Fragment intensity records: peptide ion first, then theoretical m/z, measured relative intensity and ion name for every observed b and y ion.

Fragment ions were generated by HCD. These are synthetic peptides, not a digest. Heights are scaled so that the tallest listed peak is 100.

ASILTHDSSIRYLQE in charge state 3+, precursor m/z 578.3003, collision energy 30
148.060 : 100 y1
159.076 : 50 b2
272.160 : 17 b3
276.119 : 16 y2
385.245 : 5 b4
486.292 : 4 b5
591.317 : 23 b11²⁺
623.351 : 4 b6
624.304 : 54 y10²⁺
672.849 : 49 b12²⁺
674.828 : 40 y11²⁺
708.367 : 17 y5
729.391 : 66 b13²⁺
731.370 : 48 y12²⁺
787.912 : 46 y13²⁺
793.420 : 50 b14²⁺
821.452 : 7 y6
831.428 : 29 y14²⁺
908.484 : 8 y7
995.516 : 13 y8
1110.543 : 21 y9
1247.601 : 6 y10

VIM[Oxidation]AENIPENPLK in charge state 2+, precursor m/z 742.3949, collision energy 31
147.113 : 4 y1
213.160 : 17 b2
260.197 : 2 y2
357.250 : 23 y3
360.195 : 25 b3
431.232 : 6 b4
471.293 : 12 y4
560.275 : 5 b5
600.335 : 2 y5
636.319 : 3 y11²⁺
674.318 : 8 b6
697.388 : 100 y6
787.402 : 8 b7
810.472 : 12 y7
924.515 : 21 y8
1053.557 : 17 y9
1124.595 : 30 y10
1271.630 : 10 y11

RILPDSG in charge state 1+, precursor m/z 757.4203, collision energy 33
270.192 : 9 b2
278.098 : 2 y3
375.151 : 34 y4
383.277 : 17 b3
480.329 : 3 b4
488.235 : 9 y5
595.356 : 100 b5
682.388 : 3 b6

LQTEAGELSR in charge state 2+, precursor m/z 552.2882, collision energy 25
175.119 : 1 y1
242.150 : 66 b2
262.151 : 3 y2
343.198 : 8 b3
375.235 : 4 y3
431.717 : 2 y8²⁺
472.240 : 3 b4
495.746 : 8 y9²⁺
504.278 : 2 y4
543.277 : 61 b5
561.299 : 19 y5
632.336 : 21 y6
761.379 : 17 y7
862.427 : 100 y8
990.485 : 1 y9